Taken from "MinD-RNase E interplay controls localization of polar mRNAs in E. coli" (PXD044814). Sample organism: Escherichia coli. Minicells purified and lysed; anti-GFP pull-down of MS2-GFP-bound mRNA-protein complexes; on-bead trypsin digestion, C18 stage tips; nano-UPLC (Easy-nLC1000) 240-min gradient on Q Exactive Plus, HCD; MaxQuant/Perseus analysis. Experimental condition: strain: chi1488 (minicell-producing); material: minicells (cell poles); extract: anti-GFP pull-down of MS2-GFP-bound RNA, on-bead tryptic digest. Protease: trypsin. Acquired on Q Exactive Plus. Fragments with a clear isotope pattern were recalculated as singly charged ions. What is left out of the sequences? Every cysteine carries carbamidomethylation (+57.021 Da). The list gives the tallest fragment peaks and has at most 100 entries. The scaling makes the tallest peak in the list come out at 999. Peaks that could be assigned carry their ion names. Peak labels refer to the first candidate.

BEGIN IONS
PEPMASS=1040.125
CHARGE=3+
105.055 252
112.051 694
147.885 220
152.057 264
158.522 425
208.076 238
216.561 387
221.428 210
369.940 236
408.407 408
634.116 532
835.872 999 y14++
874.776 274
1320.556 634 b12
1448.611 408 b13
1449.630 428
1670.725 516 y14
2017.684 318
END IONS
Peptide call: ASCGQTSHTNLYQPANNDCYLFDNLSK - tentative
Neutral mass: 3117.353 Da